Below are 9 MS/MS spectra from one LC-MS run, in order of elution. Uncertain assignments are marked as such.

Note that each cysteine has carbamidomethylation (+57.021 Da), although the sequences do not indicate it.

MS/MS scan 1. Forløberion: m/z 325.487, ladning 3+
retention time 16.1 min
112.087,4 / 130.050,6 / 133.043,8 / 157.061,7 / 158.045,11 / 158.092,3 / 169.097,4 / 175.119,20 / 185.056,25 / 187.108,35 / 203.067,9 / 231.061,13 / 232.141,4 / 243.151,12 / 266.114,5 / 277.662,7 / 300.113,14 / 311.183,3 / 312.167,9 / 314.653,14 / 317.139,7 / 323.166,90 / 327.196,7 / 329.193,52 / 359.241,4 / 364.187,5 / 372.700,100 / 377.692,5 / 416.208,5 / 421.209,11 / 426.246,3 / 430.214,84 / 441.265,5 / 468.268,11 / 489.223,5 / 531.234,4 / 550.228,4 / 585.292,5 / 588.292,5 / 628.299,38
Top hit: N(+0.98)DVCRPGR
How sure: high, 99%
Share of listed intensity explained: 77%
Residues whose order the peaks leave open: none
Fragment matches: 372.70: y(6)++ | 323.17: y(5)++ | 430.21: y(7)++ | 329.19: y(3) | 628.30: y(5)-NH3 | 175.12: y(1) | 314.65: y(5)-NH3++ | 231.06: b(2) | 243.15: y(4)++ | 468.27: y(4)-NH3 | 421.21: y(7)-H2O++ | 203.07: a(2) | 312.17: y(3)-NH3 | 133.04: C(cam) immonium | 317.14: internal CR | 364.19: y(6)-NH3++ | 416.21: internal VCR | 112.09: R-NH3 immonium | 232.14: y(2) | 531.23: internal DVCR | 158.09: y(1)-NH3 | 311.18: y(3)-H2O

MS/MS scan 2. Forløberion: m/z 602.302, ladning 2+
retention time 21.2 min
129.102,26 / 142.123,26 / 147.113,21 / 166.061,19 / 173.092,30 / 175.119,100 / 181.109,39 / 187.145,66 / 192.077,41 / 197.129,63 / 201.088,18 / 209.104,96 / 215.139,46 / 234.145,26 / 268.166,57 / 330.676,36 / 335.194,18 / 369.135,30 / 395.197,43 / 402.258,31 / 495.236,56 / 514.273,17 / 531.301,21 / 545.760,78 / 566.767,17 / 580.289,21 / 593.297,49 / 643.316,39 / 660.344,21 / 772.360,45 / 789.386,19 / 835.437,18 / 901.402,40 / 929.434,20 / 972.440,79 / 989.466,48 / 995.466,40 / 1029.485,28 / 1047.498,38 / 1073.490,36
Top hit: LTAEEEEARR
How sure: high, 99%
Share of listed intensity explained: 68%
Residues whose order the peaks leave open: A3-E4, A8-R9
Fragment matches: 175.12: y(1) | 972.44: y(8)-NH3 | 545.76: y(9)++ | 187.15: a(2) | 197.13: b(2)-H2O | 268.17: b(3)-H2O | 495.24: y(8)++ | 593.30: precursor-H2O++ | 989.47: y(8) | 215.14: b(2) | 772.36: y(6)-NH3 | 395.20: y(6)++ | 901.40: y(7)-NH3 | 643.32: y(5)-NH3 | 330.68: y(5)++ | 1073.49: y(9)-NH3 | 402.26: y(3) | 173.09: internal TA | 1029.49: b(9) | 660.34: y(5) | 531.30: y(4) | 789.39: y(6) | 201.09: internal AE | 514.27: y(4)-NH3

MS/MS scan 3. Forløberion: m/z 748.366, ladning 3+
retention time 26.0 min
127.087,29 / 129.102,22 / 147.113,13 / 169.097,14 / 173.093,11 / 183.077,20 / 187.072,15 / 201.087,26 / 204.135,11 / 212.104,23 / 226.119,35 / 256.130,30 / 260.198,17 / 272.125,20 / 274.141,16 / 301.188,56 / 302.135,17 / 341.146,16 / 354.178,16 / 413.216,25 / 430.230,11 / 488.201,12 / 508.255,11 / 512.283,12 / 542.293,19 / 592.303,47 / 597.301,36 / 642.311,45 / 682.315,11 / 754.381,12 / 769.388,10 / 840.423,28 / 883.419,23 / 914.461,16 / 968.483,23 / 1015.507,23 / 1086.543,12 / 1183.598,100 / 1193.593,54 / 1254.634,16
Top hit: (+43.01)-KGEGTTTAEAAPATGSKPDEPGK
How sure: fairly high, 90%
Share of listed intensity explained: 65%
Residues whose order the peaks leave open: K1-A10, G15-K17, P18-D19
Fragment matches: 1183.60: y(12) | 301.19: y(3) | 592.30: y(12)++ | 642.31: y(6) | 256.13: internal TTA-H2O | 201.09: internal AE | 1015.51: y(10) | 212.10: b(2)-NH3 | 129.10: y(1)-H2O | 183.08: internal AE-H2O | 272.13: internal AEA | 542.29: internal PATGSK | 302.14: internal TAE | 914.46: y(9) | 274.14: internal TTA | 1254.63: y(13) | 341.15: b(3)-NH3 | 187.07: internal GE | 169.10: internal AP | 147.11: y(1) | 1086.54: y(11) | 754.38: y(16)-H2O++ | 430.23: y(4) | 173.09: internal TA | 204.14: y(2) | 508.26: y(10)++

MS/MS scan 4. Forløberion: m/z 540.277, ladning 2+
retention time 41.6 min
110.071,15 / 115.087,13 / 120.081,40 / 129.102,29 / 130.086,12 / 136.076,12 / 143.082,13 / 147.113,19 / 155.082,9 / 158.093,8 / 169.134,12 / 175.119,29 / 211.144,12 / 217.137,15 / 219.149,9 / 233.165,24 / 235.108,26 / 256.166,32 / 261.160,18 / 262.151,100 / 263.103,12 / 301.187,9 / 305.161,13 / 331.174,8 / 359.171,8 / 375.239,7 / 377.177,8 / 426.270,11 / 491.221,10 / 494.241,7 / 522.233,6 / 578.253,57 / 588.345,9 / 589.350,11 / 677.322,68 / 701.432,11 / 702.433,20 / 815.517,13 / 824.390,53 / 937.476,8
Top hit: AALFVSNN(+0.98)SR
How sure: high, 98%
Share of listed intensity explained: 62%
Residues whose order the peaks leave open: none
Fragment matches: 262.15: y(2) | 677.32: y(6) | 578.25: y(5) | 824.39: y(7) | 120.08: F immonium | 256.17: b(3) | 175.12: y(1) | 233.17: internal LF-CO | 261.16: internal LF | 143.08: b(2) | 115.09: a(2) | 491.22: y(4) | 937.48: y(8) | 377.18: y(3) | 158.09: y(1)-NH3 | 359.17: y(3)-H2O

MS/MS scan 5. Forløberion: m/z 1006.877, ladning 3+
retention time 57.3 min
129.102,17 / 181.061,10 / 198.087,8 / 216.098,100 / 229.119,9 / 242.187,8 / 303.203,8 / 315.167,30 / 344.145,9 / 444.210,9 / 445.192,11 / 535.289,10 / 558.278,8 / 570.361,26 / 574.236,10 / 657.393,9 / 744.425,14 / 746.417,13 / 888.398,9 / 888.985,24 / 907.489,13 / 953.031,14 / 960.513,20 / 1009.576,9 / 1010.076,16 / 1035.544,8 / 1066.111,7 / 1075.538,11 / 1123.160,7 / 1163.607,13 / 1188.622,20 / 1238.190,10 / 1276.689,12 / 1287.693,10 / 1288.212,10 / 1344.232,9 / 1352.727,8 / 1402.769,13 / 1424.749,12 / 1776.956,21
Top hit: SQVETDDLILKPGVVHVIDVDRGEEKK
How sure: high, 99%
Share of listed intensity explained: 71%
Residues whose order the peaks leave open: S1-Q2, T5-L8, P12-V15, V20-D21, R22-K27
Fragment matches: 216.10: b(2) | 315.17: b(3) | 888.99: y(16)++ | 1776.96: y(16) | 1188.62: y(10) | 960.51: y(8) | 129.10: y(1)-H2O | 1010.08: y(18)++ isotope | 953.03: y(17)++ | 746.42: y(6) | 907.49: b(17)-NH3++ | 1424.75: y(12) | 445.19: internal VETD | 1075.54: y(9) | 1288.21: y(23)++ | 1287.69: y(11) | 229.12: internal VE | 1009.58: y(18)++ | 888.40: b(8) | 444.21: b(4) | 344.15: internal DDL | 242.19: internal LK | 198.09: b(2)-H2O | 1352.73: y(24)++ | 1066.11: y(19)++

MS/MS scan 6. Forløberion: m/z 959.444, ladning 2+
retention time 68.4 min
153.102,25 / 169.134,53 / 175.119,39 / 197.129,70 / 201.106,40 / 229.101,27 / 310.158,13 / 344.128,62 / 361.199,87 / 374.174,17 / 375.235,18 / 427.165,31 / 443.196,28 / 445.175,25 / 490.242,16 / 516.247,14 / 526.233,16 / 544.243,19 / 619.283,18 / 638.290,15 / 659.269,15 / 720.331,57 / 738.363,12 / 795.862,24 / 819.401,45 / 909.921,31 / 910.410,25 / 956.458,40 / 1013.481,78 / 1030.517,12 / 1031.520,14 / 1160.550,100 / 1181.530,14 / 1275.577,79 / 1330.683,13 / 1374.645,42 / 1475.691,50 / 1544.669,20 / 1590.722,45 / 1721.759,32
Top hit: VPMN(+0.98)TVDFGHVTEEWR
How sure: high, 99%
Share of listed intensity explained: 86%
Residues whose order the peaks leave open: V1-P2
Fragment matches: 1160.55: y(9) | 361.20: y(2) | 1275.58: y(10) | 1013.48: y(8) | 197.13: b(2) | 344.13: internal PMN(+0.98) | 720.33: y(5) | 169.13: a(2) | 1475.69: y(12) | 1590.72: y(13) | 819.40: y(6) | 1374.65: y(11) | 956.46: y(7) | 201.11: internal PM-CO | 175.12: y(1) | 1721.76: y(14) | 427.17: internal EEW-H2O | 443.20: b(4) | 229.10: internal PM | 445.18: internal EEW | 795.86: y(13)++ | 544.24: b(5) | 619.28: y(4) | 490.24: y(3) | 526.23: b(5)-H2O | 659.27: internal PMN(+0.98)TVD | 638.29: y(10)++ | 1181.53: b(11)-NH3 | 516.25: a(5) | 310.16: b(3)-H2O

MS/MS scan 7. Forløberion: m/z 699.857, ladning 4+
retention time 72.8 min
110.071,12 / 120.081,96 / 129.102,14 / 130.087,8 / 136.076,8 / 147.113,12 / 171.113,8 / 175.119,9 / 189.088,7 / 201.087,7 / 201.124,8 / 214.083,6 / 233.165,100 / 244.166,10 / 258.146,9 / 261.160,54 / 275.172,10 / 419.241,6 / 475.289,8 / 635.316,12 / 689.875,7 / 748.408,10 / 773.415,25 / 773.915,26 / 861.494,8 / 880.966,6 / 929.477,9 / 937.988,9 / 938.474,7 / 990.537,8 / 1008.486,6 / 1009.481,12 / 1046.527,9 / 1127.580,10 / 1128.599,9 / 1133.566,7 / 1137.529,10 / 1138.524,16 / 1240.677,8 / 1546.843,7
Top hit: FLLGTSSSENSQPAHLHELLCSLQK
How sure: high, 99%
Share of listed intensity explained: 79%
Residues whose order the peaks leave open: F1-L2, L3-E9, S11-Q12, P13-H15, S22-L23
Fragment matches: 233.17: a(2) | 120.08: F immonium | 261.16: b(2) | 773.92: y(13)++ isotope | 773.42: y(13)++ | 129.10: y(1)-H2O | 110.07: H immonium | 147.11: y(1) | 635.32: y(5) | 275.17: y(2) | 1127.58: y(9) | 748.41: y(6) | 937.99: y(16)++ | 258.15: y(2)-NH3 | 929.48: y(16)-NH3++ | 475.29: y(4) | 201.12: internal SL | 990.54: y(8) | 171.11: internal LG | 130.09: y(1)-NH3 | 861.49: y(7) | 1240.68: y(10) | 189.09: internal TS | 419.24: internal PAHL | 880.97: y(15)++

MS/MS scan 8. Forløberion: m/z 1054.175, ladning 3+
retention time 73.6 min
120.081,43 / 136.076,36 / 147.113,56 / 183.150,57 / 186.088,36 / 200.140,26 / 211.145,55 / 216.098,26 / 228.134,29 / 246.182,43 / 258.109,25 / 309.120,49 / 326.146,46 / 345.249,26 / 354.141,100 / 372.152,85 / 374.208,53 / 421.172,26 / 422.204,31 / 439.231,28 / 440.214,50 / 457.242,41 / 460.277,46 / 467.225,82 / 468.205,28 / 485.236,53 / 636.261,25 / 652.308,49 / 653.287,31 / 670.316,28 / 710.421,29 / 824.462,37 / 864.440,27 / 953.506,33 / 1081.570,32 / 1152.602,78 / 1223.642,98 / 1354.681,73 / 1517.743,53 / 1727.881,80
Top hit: EGANINAQSQN(+0.98)GFTPLYMAAQENHIDVVK
How sure: medium, 65%
Close rivals: EGANINAQSQNGFTPLYMAAQENHIDVVK with an M+1 precursor [very low, 15%]; EGANINAQSQ(+0.98)NGFTPLYMAAQENHIDVVK [very low, 10%]; EGANINAQ(+0.98)SQNGFTPLYMAAQENHIDVVK [very low, 5%]
Fragment matches (first sequence): 354.14: b(4)-H2O | 1223.64: y(11) | 372.15: b(4) | 467.23: b(5)-H2O | 1727.88: y(15) | 1152.60: y(10) | 1354.68: y(12) | 183.15: internal PL-CO | 147.11: y(1) | 211.15: internal PL | 1517.74: y(13) | 374.21: internal PLY | 485.24: b(5) | 652.31: b(7)-H2O | 460.28: y(4) | 120.08: F immonium | 246.18: y(2) | 457.24: a(5) | 824.46: y(7) | 136.08: Y immonium | 186.09: internal AN | 953.51: y(8) | 1081.57: y(9) | 653.29: b(7)-NH3 | 710.42: y(6) | 228.13: internal NI | 468.21: b(5)-NH3 | 670.32: b(7) | 864.44: y(15)++ | 200.14: internal NI-CO | 421.17: internal N(+0.98)GFT | 345.25: y(3) | 216.10: internal QS | 258.11: b(3)

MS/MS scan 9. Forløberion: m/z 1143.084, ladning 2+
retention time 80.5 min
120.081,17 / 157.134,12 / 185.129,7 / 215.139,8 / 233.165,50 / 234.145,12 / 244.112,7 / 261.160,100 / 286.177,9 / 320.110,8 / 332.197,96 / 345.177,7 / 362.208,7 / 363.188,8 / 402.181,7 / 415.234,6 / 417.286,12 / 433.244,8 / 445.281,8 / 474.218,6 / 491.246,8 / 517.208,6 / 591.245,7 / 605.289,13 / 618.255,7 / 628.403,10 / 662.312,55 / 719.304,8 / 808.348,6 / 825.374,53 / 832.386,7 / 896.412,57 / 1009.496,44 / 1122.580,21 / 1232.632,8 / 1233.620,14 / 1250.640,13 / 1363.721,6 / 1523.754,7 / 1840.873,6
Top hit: FLAITTDCLQILAYGNQESK
How sure: medium, 75%
Close rivals: FLAITTDCLQLLAYGNQESK [very low, 25%]
These differ only by I and L, which have the same mass.
Fragment matches (first sequence): 261.16: b(2) | 332.20: b(3) | 896.41: y(8) | 662.31: y(6) | 825.37: y(7) | 233.17: a(2) | 1009.50: y(9) | 1122.58: y(10) | 120.08: F immonium | 1233.62: y(11)-NH3 | 1250.64: y(11) | 605.29: y(5) | 234.15: y(2) | 157.13: internal LA-CO | 417.29: a(4) | 286.18: internal AIT | 491.25: y(4) | 363.19: y(3) | 445.28: b(4) | 1232.63: y(11)-H2O | 215.14: internal IT | 345.18: y(3)-H2O | 402.18: internal CLQ | 1523.75: y(13) | 185.13: internal LA | 474.22: y(4)-NH3 | 517.21: internal DCLQ | 1363.72: y(12) | 808.35: y(7)-NH3 | 1840.87: y(16)

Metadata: The sample comes from Homo sapiens. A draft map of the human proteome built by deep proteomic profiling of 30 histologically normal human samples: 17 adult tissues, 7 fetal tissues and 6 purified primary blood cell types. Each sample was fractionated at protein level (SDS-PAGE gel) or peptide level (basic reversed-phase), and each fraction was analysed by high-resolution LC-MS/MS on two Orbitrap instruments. Sample details: clinical group: histologically normal; time: adult; material: frontal cortex; extract: basic reversed-phase peptide fractionation; method: basic reversed-phase fractionation, LTQ Orbitrap Elite; fraction: 09. Proteolysis was carried out with trypsin. The experiment used HCD for fragmentation.